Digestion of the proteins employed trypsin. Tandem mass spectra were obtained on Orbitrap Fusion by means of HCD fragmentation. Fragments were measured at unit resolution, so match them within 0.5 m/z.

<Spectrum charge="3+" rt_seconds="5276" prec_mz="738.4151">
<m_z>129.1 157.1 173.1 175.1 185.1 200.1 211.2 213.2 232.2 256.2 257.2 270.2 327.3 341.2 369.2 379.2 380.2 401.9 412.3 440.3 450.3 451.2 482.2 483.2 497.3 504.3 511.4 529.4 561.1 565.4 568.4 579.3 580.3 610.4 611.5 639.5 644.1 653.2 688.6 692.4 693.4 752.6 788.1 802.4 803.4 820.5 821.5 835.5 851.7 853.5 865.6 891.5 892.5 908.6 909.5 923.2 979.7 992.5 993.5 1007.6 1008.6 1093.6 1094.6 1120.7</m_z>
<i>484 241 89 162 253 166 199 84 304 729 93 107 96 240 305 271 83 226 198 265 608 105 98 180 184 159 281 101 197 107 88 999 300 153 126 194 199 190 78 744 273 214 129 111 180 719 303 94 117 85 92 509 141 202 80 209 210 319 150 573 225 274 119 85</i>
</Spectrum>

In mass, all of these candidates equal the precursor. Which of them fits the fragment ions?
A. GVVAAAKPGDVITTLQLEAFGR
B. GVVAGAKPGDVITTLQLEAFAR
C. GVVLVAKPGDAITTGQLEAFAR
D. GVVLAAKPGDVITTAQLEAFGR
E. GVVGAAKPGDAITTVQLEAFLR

It's D: GVVLAAKPGDVITTAQLEAFGR. The matched b and y ions number 14 for A, 7 for B, 17 for C, 27 for D and 6 for E.

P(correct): 99%
Identified fragments:
579.3  y5
692.4  y6
256.2  b3
820.5  y7
450.3  y4
1007.6  b11
891.5  y8
129.1  a2
992.5  y9
369.2  b4
232.2  y2
821.5  y7 isotope
580.3  y5 isotope
511.4  b6
1093.6  y10
693.4  y6 isotope
379.2  y3
440.3  b5
157.1  b2 or y1-H2O
341.2  a4
1008.6  b11 isotope
752.6  b16-H2O^2
979.7  y19^2
923.2  y18^2
908.6  b10
412.3  a5
561.1  b12^2
639.5  b7
175.1  y1
504.3  b11^2
993.5  y9 isotope
892.5  y8 isotope
788.1  y15^2
1094.6  y10 isotope
802.4  y7-H2O
451.2  y4 isotope
1120.7  b12
380.2  y3 isotope
909.5  b10 isotope
688.6  b15-H2O^2